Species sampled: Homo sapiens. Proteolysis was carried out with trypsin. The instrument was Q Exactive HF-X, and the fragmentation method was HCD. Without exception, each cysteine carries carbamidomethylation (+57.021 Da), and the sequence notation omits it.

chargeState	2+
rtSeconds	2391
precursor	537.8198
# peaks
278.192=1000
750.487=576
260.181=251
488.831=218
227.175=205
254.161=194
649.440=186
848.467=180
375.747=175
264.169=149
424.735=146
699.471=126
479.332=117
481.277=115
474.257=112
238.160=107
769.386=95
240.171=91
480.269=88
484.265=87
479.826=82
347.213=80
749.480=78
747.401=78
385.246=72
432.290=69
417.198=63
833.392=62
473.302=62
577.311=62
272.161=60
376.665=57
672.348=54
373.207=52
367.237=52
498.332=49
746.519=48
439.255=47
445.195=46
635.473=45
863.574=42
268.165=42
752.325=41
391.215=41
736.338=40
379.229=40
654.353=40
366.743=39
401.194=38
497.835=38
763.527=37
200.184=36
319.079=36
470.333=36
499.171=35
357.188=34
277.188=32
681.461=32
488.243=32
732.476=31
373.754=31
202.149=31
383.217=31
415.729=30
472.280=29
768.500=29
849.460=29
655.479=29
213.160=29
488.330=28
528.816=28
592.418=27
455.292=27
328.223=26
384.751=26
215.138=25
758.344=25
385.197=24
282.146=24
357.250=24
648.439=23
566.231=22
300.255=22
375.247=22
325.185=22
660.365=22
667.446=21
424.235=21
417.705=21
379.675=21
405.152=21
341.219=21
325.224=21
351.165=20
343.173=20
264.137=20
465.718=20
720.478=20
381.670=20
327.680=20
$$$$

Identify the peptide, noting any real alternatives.
LLTGIK[Label:2H(4)]S[Phospho]PR[Label:13C(6)]
Confidence: near certain, 99%

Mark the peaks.
215.14: internal-LT, 227.18: b_2+, 240.17: y_4-H3PO4++, 260.18: y_2-H2O+, 272.16: internal-LTG, 278.19: y_2+, 325.22: y_6-H3PO4++, 328.22: b_3+, 347.21: y_3-H3PO4+, 357.25: a_4+, 367.24: b_4-H2O+, 375.75: y_7-H3PO4++, 385.25: b_4+, 415.73: y_7-H2O++, 424.74: y_7++, 432.29: y_8-H3PO4++, 445.20: y_3+, 470.33: a_5+, 479.33: y_4-H3PO4+, 481.28: y_8++, 488.83: p-H3PO4++, 498.33: b_5+, 528.82: p-H2O++, 577.31: y_4+, 592.42: y_5-H3PO4+, 649.44: y_6-H3PO4+, 699.47: b_7-H3PO4+, 750.49: y_7-H3PO4+, 848.47: y_7+, 863.57: y_8-H3PO4+